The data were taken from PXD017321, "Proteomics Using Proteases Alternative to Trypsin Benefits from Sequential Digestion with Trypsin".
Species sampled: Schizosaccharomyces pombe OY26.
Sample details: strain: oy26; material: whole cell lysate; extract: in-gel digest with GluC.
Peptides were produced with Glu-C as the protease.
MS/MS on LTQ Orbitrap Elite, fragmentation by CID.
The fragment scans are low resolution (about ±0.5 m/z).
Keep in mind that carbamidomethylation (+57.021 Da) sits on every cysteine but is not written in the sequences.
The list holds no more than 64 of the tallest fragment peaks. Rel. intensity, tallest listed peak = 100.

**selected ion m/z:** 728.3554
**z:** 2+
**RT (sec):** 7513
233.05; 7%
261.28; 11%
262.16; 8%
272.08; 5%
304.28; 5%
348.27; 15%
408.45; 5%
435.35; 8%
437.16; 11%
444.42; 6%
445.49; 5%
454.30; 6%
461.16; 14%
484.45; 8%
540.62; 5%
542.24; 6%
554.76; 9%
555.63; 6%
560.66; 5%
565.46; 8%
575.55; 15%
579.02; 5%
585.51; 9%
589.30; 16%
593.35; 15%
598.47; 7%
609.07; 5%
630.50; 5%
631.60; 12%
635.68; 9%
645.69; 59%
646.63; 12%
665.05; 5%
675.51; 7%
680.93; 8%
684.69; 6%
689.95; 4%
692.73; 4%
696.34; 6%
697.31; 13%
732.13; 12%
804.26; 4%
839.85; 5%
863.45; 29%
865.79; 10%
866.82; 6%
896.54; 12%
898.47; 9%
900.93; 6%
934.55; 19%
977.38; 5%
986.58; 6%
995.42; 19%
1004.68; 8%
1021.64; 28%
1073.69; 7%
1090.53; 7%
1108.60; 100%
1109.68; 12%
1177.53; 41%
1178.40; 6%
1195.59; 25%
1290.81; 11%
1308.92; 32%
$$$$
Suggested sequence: YSALSAMGDVLSIE (confidence 0.99)
Error: -0.0 ppm; Explained intensity: 56%; Backbone bonds with an ion: 9 of 13; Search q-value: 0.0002; From protein: Fatty acid synthase subunit beta (fas1, Q9UUG0); Location: 1832-1845; Organism: Schizosaccharomyces pombe
Peak assignments: 261.28 y2, 348.27 y3, 461.16 y4, 675.51 y6, 863.45 y8, 934.55 y9, 1021.64 y10, 435.35 b4, 593.35 b6, 896.54 b9, 995.42 b10, 1108.60 b11, 1195.59 b12, 1308.92 b13, 542.24 y5-H2O, 233.05 b2-H2O, 304.28 b3-H2O, 977.38 b10-H2O, 1090.53 b11-H2O, 1177.53 b12-H2O, 1290.81 b13-H2O, 565.46 a6, 696.34 a7, 1109.68 b11 M+1, 1178.40 b12-H2O M+1